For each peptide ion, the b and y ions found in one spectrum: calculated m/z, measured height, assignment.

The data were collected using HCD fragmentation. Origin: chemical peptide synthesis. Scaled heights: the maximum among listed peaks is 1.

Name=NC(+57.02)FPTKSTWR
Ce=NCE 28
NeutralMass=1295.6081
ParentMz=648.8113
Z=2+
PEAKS
175.119 0.07 <y1>
275.081 0.44 <b2>
422.149 0.20 <b3>
438.240 0.11 <y7++>
462.246 0.03 <y3>
511.775 0.22 <y8++>
549.278 0.08 <y4>
591.790 0.13 <y9++>
677.373 0.02 <y5>
778.421 0.06 <y6>
875.473 1.00 <y7>
1022.542 0.29 <y8>
$$$$

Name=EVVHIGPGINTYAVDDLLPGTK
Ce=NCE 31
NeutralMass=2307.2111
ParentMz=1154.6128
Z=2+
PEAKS
147.113 0.03 <y1>
229.118 0.03 <b2>
248.160 0.04 <y2>
305.182 0.05 <y3>
402.235 1.00 <y4>
465.246 0.43 <b4>
515.319 0.07 <y5>
578.330 0.21 <b5>
628.403 0.05 <y6>
635.351 0.10 <b6>
640.835 0.02 <b12++>
676.354 0.02 <b13++>
743.430 0.04 <y7>
840.915 0.02 <b16++>
858.457 0.04 <y8>
902.509 0.05 <b9>
922.494 0.01 <y18++>
991.023 0.07 <y19++>
1028.562 0.04 <y10>
1040.557 0.02 <y20++>
1117.600 0.03 <b11>
1280.663 0.03 <b12>
1351.700 0.02 <b13>
1406.716 0.02 <y13>
1673.875 0.05 <y16>
1680.823 0.04 <b16>
1730.896 0.13 <y17>
1793.907 0.04 <b17>
1843.980 0.03 <y18>
1906.991 0.07 <b18>
$$$$

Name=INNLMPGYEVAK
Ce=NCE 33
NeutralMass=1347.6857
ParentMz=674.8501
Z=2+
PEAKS
147.113 0.05 <y1>
218.150 0.04 <y2>
228.134 0.37 <b2>
317.218 0.06 <y3>
342.177 0.57 <b3>
382.203 0.02 <y7++>
446.261 0.05 <y4>
455.261 0.11 <b4>
586.302 0.03 <b5>
609.324 0.02 <y5>
618.308 0.02 <y11++>
666.346 0.06 <y6>
763.398 1.00 <y7>
894.439 0.32 <y8>
1007.523 0.07 <y9>
1121.566 0.10 <y10>
1235.609 0.03 <y11>
$$$$

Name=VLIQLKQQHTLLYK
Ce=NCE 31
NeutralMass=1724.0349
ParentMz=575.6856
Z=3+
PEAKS
147.113 0.26 <y1>
213.160 0.57 <b2>
310.176 0.23 <y2>
326.244 0.03 <b3>
387.729 0.02 <y6++>
423.260 0.12 <y3>
536.344 0.02 <y4>
579.835 0.15 <y9++>
595.356 0.03 <b10++>
636.377 0.36 <y10++>
637.392 0.08 <y5>
651.898 0.03 <b11++>
700.406 0.34 <y11++>
756.948 1.00 <y12++>
774.451 0.12 <y6>
813.490 0.20 <y13++>
902.509 0.03 <y7>
1030.568 0.13 <y8>
1158.663 0.04 <y9>
1271.747 0.08 <y10>
$$$$

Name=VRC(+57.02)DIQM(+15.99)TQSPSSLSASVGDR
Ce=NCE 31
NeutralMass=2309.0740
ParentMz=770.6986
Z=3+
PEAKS
175.119 0.34 <y1>
256.177 0.02 <b2>
290.146 0.04 <y2>
347.167 0.13 <y3>
386.692 0.04 <b6++>
446.236 0.05 <y4>
460.210 0.09 <b7++>
510.734 0.06 <b8++>
531.234 0.28 <b4>
533.268 0.22 <y5>
538.273 0.13 <y11++>
604.305 0.26 <y6>
618.279 0.10 <b10++>
644.318 0.31 <b5>
691.337 0.62 <y7>
772.377 0.49 <b6>
804.421 0.20 <y8>
891.453 0.30 <y9>
919.412 0.16 <b7>
978.485 0.33 <y10>
1020.460 0.13 <b8>
1075.538 1.00 <y11>
1148.519 0.12 <b9>
1162.570 0.49 <y12>
1235.551 0.15 <b10>
1290.628 0.10 <y13>
$$$$

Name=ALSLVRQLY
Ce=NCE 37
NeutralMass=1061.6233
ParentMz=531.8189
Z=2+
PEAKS
182.081 0.16 <y1>
185.128 0.27 <b2>
272.160 0.10 <b3>
295.165 0.02 <y2>
579.325 0.17 <y4>
640.414 0.07 <b6>
678.393 0.37 <y5>
768.473 0.09 <b7>
791.477 0.20 <y6>
878.509 1.00 <y7>
881.557 0.03 <b8>
991.594 0.02 <y8>
$$$$